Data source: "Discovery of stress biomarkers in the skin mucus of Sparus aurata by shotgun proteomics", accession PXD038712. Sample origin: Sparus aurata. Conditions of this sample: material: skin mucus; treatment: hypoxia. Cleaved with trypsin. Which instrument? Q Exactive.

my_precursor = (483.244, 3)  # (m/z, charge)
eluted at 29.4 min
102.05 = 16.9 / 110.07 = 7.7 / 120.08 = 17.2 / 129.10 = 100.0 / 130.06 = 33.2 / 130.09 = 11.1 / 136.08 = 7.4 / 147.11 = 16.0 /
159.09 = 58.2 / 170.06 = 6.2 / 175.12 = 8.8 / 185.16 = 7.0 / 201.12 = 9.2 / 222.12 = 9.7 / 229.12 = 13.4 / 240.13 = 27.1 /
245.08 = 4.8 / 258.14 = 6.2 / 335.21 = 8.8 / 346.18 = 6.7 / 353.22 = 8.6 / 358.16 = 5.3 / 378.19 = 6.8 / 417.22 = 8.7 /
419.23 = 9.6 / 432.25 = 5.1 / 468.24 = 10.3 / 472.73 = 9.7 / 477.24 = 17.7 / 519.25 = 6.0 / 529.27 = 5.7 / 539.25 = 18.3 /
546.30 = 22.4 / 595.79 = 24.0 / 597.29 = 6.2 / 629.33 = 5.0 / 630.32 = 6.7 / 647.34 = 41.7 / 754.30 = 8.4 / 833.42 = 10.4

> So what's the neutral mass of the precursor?
A neutral mass of 1446.710 Da follows from (m/z − 1.00728) × 3.

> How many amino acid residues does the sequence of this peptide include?
Peptide length = 11 residues.

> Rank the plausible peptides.
EKLDEWTNREK
Certainty: secure

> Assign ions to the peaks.
- a1, 102.05
- y1-H2O, 129.10
- y1-NH3, 130.09
- y1, 147.11
- imm(W), 159.09
- LD-CO internal, 201.12
- LD internal, 229.12
- b2-H2O, 240.13
- DE internal, 245.08
- b2, 258.14
- b3-H2O, 353.22
- LDE internal, 358.16
- y6^2, 417.22
- y3, 432.25
- b4-H2O, 468.24
- y7-H2O^2, 472.73
- p-H2O^3, 477.24
- y4-NH3, 529.27
- y8^2, 539.25
- y4, 546.30
- y9^2, 595.79
- b5-H2O, 597.29
- y5-H2O, 629.33
- y5-NH3, 630.32
- y5, 647.34
- y6, 833.42

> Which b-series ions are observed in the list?
b2.